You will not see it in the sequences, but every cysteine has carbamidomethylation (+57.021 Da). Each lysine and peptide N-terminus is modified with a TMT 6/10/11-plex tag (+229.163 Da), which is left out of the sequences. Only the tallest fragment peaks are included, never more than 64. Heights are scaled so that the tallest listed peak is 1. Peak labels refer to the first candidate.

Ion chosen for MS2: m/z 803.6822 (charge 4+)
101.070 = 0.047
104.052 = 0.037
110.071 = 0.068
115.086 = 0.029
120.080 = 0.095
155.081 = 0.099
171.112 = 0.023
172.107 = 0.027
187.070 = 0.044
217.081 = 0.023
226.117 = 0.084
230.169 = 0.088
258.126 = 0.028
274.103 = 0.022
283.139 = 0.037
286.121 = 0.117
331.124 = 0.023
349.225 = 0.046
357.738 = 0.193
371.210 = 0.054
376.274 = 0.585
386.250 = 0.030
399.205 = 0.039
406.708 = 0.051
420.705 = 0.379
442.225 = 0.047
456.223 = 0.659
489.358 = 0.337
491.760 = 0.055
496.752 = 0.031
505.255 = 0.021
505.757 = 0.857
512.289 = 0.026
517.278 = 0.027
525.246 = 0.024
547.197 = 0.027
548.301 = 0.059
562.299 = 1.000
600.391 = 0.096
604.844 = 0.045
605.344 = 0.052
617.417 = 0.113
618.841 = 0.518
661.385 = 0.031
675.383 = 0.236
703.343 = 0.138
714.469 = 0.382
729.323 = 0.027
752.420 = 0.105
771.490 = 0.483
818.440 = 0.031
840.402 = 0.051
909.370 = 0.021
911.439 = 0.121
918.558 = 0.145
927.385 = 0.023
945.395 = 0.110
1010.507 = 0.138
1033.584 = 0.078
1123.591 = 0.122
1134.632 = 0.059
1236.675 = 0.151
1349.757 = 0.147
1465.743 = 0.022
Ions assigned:
562.299  b9++
505.757  b8++
456.223  b7++
376.274  y1
618.841  b10++
771.490  y5
714.469  y4
420.705  b6++
489.358  y2
675.383  b11++
357.738  y4++
1236.675  b10
1349.757  b11
918.558  y6
1010.507  b8
703.343  b5
1123.591  b9
911.439  b7
286.121  internal-PGM
617.417  y3
752.420  b13++
155.081  internal-PG
600.391  y3-NH3
120.080  imm. F
230.169  tag ion
226.117  internal-PQ
1033.584  y7
110.071  imm. H
1134.632  y8
840.402  b6
101.070  imm. Q
349.225  y4-NH3++
187.070  internal-GE
399.205  internal-LPGM
104.052  imm. M
283.139  internal-GPQ
496.752  b8-H2O++
386.250  y5++
517.278  b3
171.112  internal-AV
331.124  internal-GSGE
217.081  internal-TD
274.103  internal-SGE
Ranking:
- TGEGEHAVLLLPGMLGSGETDFGPQIK, 99%
Theoretical neutral mass: 3210.7000 Da
Cleavages seen: 17 of 26
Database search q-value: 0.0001
Taxon: Felis catus
Order not fixed by the main ion series: T1-E3, G4-E5, P12-G13, M14-E19

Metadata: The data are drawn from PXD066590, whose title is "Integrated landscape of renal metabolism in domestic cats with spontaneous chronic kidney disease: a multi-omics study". The sample comes from Felis catus. Digestion was done with trypsin. Analysis was carried out on Orbitrap Fusion Lumos.